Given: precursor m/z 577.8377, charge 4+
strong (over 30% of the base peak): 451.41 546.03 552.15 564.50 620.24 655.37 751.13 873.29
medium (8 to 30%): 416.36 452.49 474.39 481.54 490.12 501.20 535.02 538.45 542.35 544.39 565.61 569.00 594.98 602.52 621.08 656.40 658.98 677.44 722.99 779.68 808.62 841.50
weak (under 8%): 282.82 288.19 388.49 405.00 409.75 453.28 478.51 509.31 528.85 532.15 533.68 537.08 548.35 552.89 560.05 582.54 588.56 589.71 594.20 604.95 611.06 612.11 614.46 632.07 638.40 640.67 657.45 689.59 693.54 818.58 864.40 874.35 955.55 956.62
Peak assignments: 451.41 y1, 552.15 y8^3, 873.29 b12^2, 564.50 y2, 655.37 b6, 751.13 b10^2, 452.49 y1 iso1, 535.02 b9^2, 490.12 y7^3, 808.62 y4 or b11^2, 565.61 y2 iso1, 677.44 y6^2, 542.35 b5, 656.40 b6 iso1, 841.50 b7, 955.55 b8, 693.54 y3, 638.40 b6-NH3, 282.82 y2^2, 956.62 b8 iso1
Match: AQNDLIWNIK[TMTpro]DELK[TMTpro]
Confidence: 0.99
Mods: a TMTpro tag on K10 and a TMTpro tag on K14 | Molecular formula: C92[13C]14H172N22[15N]4O30 | Mass error: +5.8 ppm | Share of listed intensity explained: 52% | Bonds covered: 9 of 13 | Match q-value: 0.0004 | Protein match: Poly [ADP-ribose] polymerase 1 (PARP1, P09874) | Protein positions: 240-253 | Protein's organism: Homo sapiens | Stretches of unproven order: A1-L5

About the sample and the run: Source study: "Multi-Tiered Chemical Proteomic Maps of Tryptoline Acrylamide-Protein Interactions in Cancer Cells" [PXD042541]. The analysed material came from Homo sapiens. Sample details: strain: Ramos; material: cells. Enzyme: trypsin. The peptide ions were fragmented by CID. Fragment tolerance: 0.5 m/z.